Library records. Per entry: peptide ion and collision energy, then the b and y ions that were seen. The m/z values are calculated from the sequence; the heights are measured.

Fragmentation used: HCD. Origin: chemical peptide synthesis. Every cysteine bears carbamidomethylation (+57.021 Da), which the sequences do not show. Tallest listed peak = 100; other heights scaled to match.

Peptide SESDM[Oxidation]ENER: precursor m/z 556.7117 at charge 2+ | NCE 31
[175.119,18] y1+
[217.082,97] b2+
[304.162,15] y2+
[418.204,15] y3+
[448.674,18] y7++
[547.247,32] y4+
[694.282,32] y5+
[809.309,34] y6+
[896.341,100] y7+

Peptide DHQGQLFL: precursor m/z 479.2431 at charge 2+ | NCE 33
[132.102,41] y1+
[219.590,1] b4++
[253.093,23] b2+
[279.170,39] y2+
[283.620,8] b5++
[340.162,2] b6++
[381.152,24] b3+
[438.173,12] b4+
[566.232,100] b5+
[679.316,73] b6+
[826.384,9] b7+

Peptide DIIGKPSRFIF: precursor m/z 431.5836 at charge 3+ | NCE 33
[166.086,18] y1+
[229.118,19] b2+
[279.170,3] y2+
[342.202,1] b3+
[383.716,19] y6++
[399.224,1] b4+
[434.256,1] b8++
[447.763,11] y7++
[476.274,9] y8++
[507.790,1] b9++
[527.319,1] b5+
[532.816,15] y9++
[564.332,1] b10++
[582.340,1] y4+
[589.358,1] y10++
[669.372,5] y5+
[766.425,100] y6+
[894.520,2] y7+
[951.541,7] y8+

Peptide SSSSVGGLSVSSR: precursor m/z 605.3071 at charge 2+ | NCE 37
[175.071,18] b2+
[175.119,5] y1+
[262.103,2] b3+
[262.151,2] y2+
[349.135,2] b4+
[349.183,7] y3+
[448.251,5] y4+
[535.283,17] y5+
[648.367,6] y6+
[705.389,19] y7+
[762.410,100] y8+
[861.479,18] y9+
[948.511,11] y10+
[1035.543,6] y11+
[1122.575,1] y12+

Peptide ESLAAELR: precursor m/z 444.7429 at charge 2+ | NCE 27
[175.119,9] y1+
[217.082,9] b2+
[288.203,29] y2+
[330.166,2] b3+
[336.706,2] y6++
[417.246,28] y3+
[488.283,88] y4+
[559.320,100] y5+
[672.404,26] y6+
[759.436,7] y7+

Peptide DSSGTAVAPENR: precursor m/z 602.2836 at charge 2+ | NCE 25
[175.119,1] y1+
[203.066,4] b2+
[289.162,4] y2+
[290.098,1] b3+
[347.120,3] b4+
[378.704,1] y7++
[418.204,1] y3+
[429.227,1] y8++
[448.167,10] b5+
[457.738,1] y9++
[501.254,2] y10++
[515.257,72] y4+
[519.205,18] b6+
[544.770,1] y11++
[586.294,100] y5+
[618.273,18] b7+
[685.363,60] y6+
[689.310,11] b8+
[756.400,40] y7+
[857.448,10] y8+
[914.469,12] y9+
[1001.501,4] y10+

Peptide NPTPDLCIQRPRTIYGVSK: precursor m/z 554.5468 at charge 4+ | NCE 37
[147.113,56] y1+
[212.103,23] b2+
[234.145,57] y2+
[313.151,4] b3+
[526.624,27] y13+++
[553.298,8] y5+
[564.319,58] y14+++
[602.661,57] y15+++
[635.012,100] y16+++
[668.695,10] y17+++
[789.433,9] y13++
[845.975,21] y14++
[903.488,22] y15++
[952.015,18] y16++

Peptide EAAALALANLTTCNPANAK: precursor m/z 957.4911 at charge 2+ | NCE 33
[147.113,7] y1+
[201.087,14] b2+
[218.150,13] y2+
[272.124,45] b3+
[332.193,21] y3+
[343.161,47] b4+
[403.230,6] y4+
[456.245,45] b5+
[500.283,100] y5+
[527.282,64] b6+
[614.326,33] y6+
[640.366,20] b7+
[711.404,9] b8+
[774.356,25] y7+
[825.446,5] b9+
[875.404,32] y8+
[938.531,10] b10+
[976.452,67] y9+
[1089.536,26] y10+
[1203.579,49] y11+
[1274.616,61] y12+
[1387.700,26] y13+
[1458.737,21] y14+
[1571.821,5] y15+

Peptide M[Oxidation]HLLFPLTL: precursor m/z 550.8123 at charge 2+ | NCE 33
[132.102,15] y1+
[233.150,54] y2+
[285.102,23] b2+
[329.673,1] b5++
[346.234,1] y3+
[378.199,12] b6++
[398.186,32] b3+
[443.286,6] y4+
[485.265,2] b8++
[511.270,37] b4+
[590.355,1] y5+
[658.338,100] b5+
[755.391,6] b6+
[868.475,16] b7+
[969.523,1] b8+

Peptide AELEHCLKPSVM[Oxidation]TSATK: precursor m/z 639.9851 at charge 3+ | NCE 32
[147.113,35] y1+
[201.087,100] b2+
[248.160,28] y2+
[314.171,22] b3+
[319.198,9] y3+
[377.194,1] y7++
[406.230,11] y4+
[443.214,7] b4+
[469.237,82] y9++
[491.245,7] b8++
[507.277,17] y5+
[533.284,13] y10++
[539.771,7] b9++
[580.273,22] b5+
[583.287,6] b10++
[589.826,2] y11++
[632.821,5] b11++
[654.313,26] y6+
[669.841,24] y12++
[738.371,46] y13++
[740.303,38] b6+
[753.381,13] y7+
[756.863,1] b13++
[800.379,3] b14++
[802.892,21] y14++
[835.897,4] b15++
[840.413,20] y8+
[853.387,46] b7+
[859.434,33] y15++
[886.421,4] b16++
[923.956,4] y16++
[937.466,76] y9+
[981.482,20] b8+
[1065.561,7] y10+
[1165.567,1] b10+
[1178.645,5] y11+
[1264.635,1] b11+
[1338.676,3] y12+

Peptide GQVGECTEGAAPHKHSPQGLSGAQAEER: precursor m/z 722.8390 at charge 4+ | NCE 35
[175.119,10] y1+
[186.087,100] b2+
[285.156,13] b3+
[304.162,15] y2+
[433.204,4] y3+
[504.241,13] y4+
[610.306,3] y17+++
[621.807,19] y12++
[632.300,11] y5+
[665.323,5] y13++
[703.337,6] y6+
[733.853,7] y14++
[753.368,6] y22+++
[760.358,20] y7+
[797.900,7] y15++
[806.712,15] y23+++
[847.390,38] y8+
[849.726,5] y24+++
[866.430,6] y16++
[868.733,35] y25+++
[901.756,20] y26+++
[914.956,37] y17++
[950.475,14] y18++
[960.474,5] y9+
[985.993,5] y19++
[1014.504,23] y20++
[1017.496,18] y10+
[1079.025,14] y21++
[1129.549,9] y22++
[1209.564,4] y23++
[1242.607,22] y12+
[1329.639,9] y13+
[1466.698,6] y14+

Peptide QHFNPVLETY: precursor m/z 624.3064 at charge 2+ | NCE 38
[182.081,100] y1+
[266.125,13] b2+
[283.129,36] y2+
[413.193,13] b3+
[527.236,35] b4+
[723.357,17] b6+
[836.441,8] b7+

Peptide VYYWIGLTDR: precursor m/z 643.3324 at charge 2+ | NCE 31
[175.119,20] y1+
[263.139,64] b2+
[290.146,3] y2+
[391.194,8] y3+
[426.202,23] b3+
[430.735,1] y7++
[504.278,7] y4+
[512.267,1] y8++
[561.299,100] y5+
[612.282,7] b4+
[674.383,76] y6+
[725.366,2] b5+
[782.387,1] b6+
[860.462,59] y7+
[1023.526,67] y8+
[1186.589,7] y9+

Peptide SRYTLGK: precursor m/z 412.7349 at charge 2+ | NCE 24
[147.113,54] y1+
[204.134,69] y2+
[244.140,6] b2+
[254.629,2] b4++
[317.218,9] y3+
[369.219,2] y6++
[407.204,4] b3+
[418.266,4] y4+
[508.251,27] b4+
[581.329,10] y5+
[621.336,74] b5+
[678.357,100] b6+